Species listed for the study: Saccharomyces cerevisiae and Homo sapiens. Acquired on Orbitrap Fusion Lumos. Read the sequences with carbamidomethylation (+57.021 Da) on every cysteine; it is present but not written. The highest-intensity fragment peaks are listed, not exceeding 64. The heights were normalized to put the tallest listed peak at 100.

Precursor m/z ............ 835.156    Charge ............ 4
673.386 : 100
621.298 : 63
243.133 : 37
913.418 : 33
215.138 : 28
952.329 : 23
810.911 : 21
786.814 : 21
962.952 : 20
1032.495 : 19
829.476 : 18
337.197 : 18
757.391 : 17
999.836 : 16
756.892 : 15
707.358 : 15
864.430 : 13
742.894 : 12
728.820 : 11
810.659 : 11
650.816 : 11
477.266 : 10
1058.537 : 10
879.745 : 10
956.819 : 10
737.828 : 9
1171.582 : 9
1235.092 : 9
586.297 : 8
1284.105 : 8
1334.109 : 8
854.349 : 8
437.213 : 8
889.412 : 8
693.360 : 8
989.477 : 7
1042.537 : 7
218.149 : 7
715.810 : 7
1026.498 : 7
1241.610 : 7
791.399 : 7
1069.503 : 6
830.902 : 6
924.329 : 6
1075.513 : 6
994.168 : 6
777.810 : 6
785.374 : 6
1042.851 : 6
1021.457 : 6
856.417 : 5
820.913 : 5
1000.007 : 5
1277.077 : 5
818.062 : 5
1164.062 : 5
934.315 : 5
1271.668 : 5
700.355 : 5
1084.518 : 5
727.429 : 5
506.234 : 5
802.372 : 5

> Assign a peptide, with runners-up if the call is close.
{"IEEGDELKKEEIVGAETKNS(ph)GGDGVPVSTAAK": "high, 90%", "IEEGDELKKEEIVGAET(ph)KNSGGDGVPVSTAAK": "very low, 5%"}

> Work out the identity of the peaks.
{"a2": 215.138, "y2": 218.149, "b2": 243.133, "y7++": 337.197, "y5": 477.266, "b10++": 586.297, "b11++": 650.816, "y7": 673.386, "b12++": 707.358, "b13++": 756.892, "b13++ iso1": 757.391, "precursor-H3PO4++++": 810.659, "precursor-H3PO4++++ iso1": 810.911, "b15++": 820.913, "y9": 829.476, "precursor-NH3++++": 830.902, "y19-H3PO4++": 864.430, "y19++": 913.418, "y20++": 962.952, "y29+++": 989.477, "b18++": 1000.007, "y30+++": 1032.495, "b9": 1042.537, "y12": 1058.537, "y31+++": 1075.513, "b10": 1171.582, "y14-H3PO4": 1241.610}

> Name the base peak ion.
That peak, m/z 673.386, is y7: the last 7 residues (PVSTAAK), charge 1+.